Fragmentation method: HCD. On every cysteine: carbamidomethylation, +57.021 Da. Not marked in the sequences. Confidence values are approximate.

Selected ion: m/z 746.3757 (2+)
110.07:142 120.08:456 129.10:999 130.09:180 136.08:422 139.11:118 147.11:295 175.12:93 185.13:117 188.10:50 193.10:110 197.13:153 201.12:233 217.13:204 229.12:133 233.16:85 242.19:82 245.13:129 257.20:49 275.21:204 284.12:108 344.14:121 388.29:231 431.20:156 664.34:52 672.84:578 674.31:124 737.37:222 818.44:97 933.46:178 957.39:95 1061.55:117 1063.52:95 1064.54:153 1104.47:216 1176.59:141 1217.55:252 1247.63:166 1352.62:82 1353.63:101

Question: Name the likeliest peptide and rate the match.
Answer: FPADKDWEDIKK, probability 99%

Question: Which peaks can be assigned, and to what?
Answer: immonium F 120.08, y1-H2O+ 129.10, y1-NH3+ 130.09, y1+ 147.11, int. DI-CO 201.12, a2+ 217.13, int. DI 229.12, int. IK 242.19, b2+ 245.13, y2-H2O+ 257.20, y2+ 275.21, int. PAD 284.12, y3+ 388.29, b4+ 431.20, y11-NH3++ 664.34, y11++ 672.84, b6+ 674.31, p-H2O++ 737.37, y6+ 818.44, y7+ 933.46, y8+ 1061.55, b9+ 1104.47, y9+ 1176.59, b10+ 1217.55, y10+ 1247.63

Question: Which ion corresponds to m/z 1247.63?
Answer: The peak at m/z 1247.63 is assigned to y10+, which represents the last 10 residues (ADKDWEDIKK), charge 1+.

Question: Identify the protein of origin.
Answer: Cyclin-dependent kinase 8 (CDK8, P49336), residues 261 to 272.

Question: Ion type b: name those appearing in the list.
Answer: b2, b4, b6, b9 and b10.

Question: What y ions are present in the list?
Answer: y1, y2, y3, y6, y7, y8, y9, y10 and y11.